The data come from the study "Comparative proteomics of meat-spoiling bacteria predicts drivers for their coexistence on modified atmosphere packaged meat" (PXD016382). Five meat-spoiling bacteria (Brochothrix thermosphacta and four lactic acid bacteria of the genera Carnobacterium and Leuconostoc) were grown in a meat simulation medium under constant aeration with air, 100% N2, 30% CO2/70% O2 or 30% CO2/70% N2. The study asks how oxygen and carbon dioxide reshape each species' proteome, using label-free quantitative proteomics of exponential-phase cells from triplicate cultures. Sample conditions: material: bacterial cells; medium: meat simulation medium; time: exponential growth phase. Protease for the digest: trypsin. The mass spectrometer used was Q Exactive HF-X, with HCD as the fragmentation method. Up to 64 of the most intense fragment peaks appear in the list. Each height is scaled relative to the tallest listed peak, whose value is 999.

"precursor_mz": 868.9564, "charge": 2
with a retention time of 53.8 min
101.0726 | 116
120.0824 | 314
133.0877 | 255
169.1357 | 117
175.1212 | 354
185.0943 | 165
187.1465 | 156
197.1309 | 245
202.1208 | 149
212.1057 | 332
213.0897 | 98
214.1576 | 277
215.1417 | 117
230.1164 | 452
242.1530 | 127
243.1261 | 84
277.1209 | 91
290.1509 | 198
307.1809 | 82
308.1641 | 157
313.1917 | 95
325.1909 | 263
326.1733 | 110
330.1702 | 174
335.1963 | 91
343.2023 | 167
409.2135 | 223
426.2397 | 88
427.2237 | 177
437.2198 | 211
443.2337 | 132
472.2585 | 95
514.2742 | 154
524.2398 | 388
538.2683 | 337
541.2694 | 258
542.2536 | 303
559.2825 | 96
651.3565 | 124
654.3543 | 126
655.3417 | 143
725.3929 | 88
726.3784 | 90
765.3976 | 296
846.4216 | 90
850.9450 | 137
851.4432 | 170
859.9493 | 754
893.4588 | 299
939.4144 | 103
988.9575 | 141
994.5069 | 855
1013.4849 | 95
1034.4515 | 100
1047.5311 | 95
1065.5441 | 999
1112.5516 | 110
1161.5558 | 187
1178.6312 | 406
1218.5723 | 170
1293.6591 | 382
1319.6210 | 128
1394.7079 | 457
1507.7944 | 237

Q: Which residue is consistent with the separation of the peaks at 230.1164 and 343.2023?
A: The gap is 113.0859, which matches leucine or isoleucine (L/I), residue mass 113.0841.

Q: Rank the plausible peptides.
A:
  QTLTDLATQNLTFDR (0.99)

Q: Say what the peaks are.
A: {"y_9": 1065.5441, "y_8": 994.5069, "precursor-H2O 2+": 859.9493, "y_12": 1394.7079, "b_2": 230.1164, "y_10": 1178.6312, "y_11": 1293.6591, "y_1": 175.1212, "y_4": 538.2683, "b_2-H2O": 212.1057, "immonium F": 120.0824, "b_5-NH3": 542.2536, "y_7": 893.4588, "y_6": 765.3976, "b_3-H2O": 325.1909, "b_5-H2O": 541.2694, "int(TL-H2O)": 197.1309, "y_13": 1507.7944, "y_3": 437.2198, "y_2": 290.1509, "b_4-NH3": 427.2237, "int(LTD)": 330.1702, "b_3": 343.2023, "int(TL-CO)": 187.1465, "a_2": 202.1208, "b_6-NH3": 655.3417, "b_6-H2O": 654.3543, "y_5": 651.3565, "int(TL)": 215.1417, "a_1": 101.0726, "b_3-NH3": 326.1733, "b_2-NH3": 213.0897, "b_5": 559.2825, "y_9-H2O": 1047.5311, "b_7-NH3": 726.3784, "b_4-H2O": 426.2397, "b_7-H2O": 725.3929}